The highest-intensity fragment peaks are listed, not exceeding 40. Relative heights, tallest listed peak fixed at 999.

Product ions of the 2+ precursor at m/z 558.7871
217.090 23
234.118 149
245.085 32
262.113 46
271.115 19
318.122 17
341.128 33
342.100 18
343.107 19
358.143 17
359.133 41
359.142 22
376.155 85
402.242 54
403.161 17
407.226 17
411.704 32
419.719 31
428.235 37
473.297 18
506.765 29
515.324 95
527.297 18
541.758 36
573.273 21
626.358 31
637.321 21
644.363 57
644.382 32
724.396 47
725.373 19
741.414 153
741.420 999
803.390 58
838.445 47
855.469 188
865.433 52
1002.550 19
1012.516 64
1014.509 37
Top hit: NFNPEINLR
How sure: 50%
Not ruled out: NFNPEINIR - 50%
The I/L forms fit the peaks equally well.
Observed mass: 1115.560 Da
Explained peaks (top candidate): a2 234.12, b2 262.11, b3-H2O 358.14, b3-NH3 359.13, b3 376.16, y3 402.24, y7-NH3++ 419.72, y7++ 428.24, y4 515.32, y5-H2O 626.36, y5 644.36, y6-NH3 724.40, y6 741.42, y7-NH3 838.45, y7 855.47, y8 1002.55

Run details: Protein digestion was performed with trypsin.